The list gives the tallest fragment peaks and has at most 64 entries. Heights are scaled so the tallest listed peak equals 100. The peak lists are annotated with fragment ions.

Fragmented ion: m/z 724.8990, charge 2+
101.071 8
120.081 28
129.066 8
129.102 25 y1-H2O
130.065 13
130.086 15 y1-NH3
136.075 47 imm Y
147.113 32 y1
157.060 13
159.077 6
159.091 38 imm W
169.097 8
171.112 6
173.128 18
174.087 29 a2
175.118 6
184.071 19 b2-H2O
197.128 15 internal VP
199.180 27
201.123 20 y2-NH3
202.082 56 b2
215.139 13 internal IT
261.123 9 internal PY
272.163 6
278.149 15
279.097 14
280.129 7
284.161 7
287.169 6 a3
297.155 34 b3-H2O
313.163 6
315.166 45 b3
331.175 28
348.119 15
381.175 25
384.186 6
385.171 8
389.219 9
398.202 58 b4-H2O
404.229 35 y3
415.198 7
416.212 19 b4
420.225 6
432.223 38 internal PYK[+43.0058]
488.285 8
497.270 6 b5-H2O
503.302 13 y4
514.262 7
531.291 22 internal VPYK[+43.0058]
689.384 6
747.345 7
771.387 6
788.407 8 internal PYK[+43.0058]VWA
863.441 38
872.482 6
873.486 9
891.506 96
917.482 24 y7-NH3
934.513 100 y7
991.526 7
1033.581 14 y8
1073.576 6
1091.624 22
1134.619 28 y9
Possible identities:
  NSITVPYK[+43.0058]VWAK, good
Mods: carbamylation on K8; Chemical formula: C68H105N17O18; Error: +0.8 ppm; Cleavages seen: 7 of 11

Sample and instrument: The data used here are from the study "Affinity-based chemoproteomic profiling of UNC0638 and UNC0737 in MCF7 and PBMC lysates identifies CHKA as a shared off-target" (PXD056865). The sample was taken from Homo sapiens. Peptides were produced with trypsin as the protease. For these measurements the instrument was Q Exactive. Peaks come from MaxQuant's processed lists, in which most multiply charged fragments are given as 1+.